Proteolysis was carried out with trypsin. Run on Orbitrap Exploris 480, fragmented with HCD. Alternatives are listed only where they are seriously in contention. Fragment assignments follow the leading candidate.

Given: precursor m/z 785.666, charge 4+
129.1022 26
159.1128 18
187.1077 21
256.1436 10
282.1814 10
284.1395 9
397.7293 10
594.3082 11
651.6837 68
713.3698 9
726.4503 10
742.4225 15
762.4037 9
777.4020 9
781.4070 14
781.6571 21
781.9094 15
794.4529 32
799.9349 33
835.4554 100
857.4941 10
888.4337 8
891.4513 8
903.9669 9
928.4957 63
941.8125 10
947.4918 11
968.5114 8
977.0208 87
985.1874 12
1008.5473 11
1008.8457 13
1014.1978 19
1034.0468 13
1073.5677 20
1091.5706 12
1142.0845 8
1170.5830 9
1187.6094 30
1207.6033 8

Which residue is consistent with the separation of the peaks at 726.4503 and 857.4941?
Taking the difference yields 131.0438, in agreement with methionine (M), residue mass 131.0405.

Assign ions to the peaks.
794.4529 -> y7; 397.7293 -> y7++; 742.4225 -> y12++; 799.9349 -> y13++; 835.4554 -> y14++; 928.4957 -> y15++; 977.0208 -> y16++; 651.6837 -> y16+++; 1034.0468 -> y17++; 1142.0845 -> y19++; 1207.6033 -> y20++; 947.4918 -> y24+++; 985.1874 -> y25+++; 1014.1978 -> y26+++; 187.1077 -> b2; 726.4503 -> b7; 857.4941 -> b8; 1073.5677 -> b10; 1187.6094 -> b11; 594.3082 -> b11++; 129.1022 -> y1-H2O; 968.5114 -> y16-NH3++; 282.1814 -> b3-H2O; 1170.5830 -> b11-NH3; 159.1128 -> a2; 781.4070 -> parent-NH3++++; 256.1436 -> int PW-CO; 284.1395 -> int PW; 781.6571 -> parent-NH3++++ isotope; 781.9094 -> parent-NH3++++ 2nd isotope

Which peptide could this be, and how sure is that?
VSLGLKQMTDNPWADIERKYPINSHVK (prob. 99%)